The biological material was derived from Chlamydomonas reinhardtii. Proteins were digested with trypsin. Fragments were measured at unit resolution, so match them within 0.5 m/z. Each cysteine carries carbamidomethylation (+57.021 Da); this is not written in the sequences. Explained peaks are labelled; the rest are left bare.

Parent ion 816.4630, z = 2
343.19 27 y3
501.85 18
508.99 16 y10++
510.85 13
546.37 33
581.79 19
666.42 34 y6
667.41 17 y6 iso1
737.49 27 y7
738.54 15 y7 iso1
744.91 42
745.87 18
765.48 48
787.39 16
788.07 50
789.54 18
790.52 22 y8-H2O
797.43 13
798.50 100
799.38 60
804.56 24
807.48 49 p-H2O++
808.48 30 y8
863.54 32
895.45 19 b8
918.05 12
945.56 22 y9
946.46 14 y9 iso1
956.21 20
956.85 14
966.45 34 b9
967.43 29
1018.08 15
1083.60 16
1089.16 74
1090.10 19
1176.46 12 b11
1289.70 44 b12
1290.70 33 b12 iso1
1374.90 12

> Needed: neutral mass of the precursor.
1630.911 Da, where the mass equals 2 times (m/z − 1.00728).

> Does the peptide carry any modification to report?
Yes, record cyclisation to pyroglutamate on the N-terminus.

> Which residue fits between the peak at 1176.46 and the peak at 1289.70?
Measured gap 113.24 versus residue mass 113.08: a match to leucine or isoleucine (L/I).

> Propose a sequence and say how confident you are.
(-17.03)-QLYLDAHAAPILPVK - confident, 99%

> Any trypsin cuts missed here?
No missed sites.

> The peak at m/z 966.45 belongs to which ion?
Peak at m/z 966.45, assigned b9: the first 9 residues (QLYLDAHAA), charge 1+.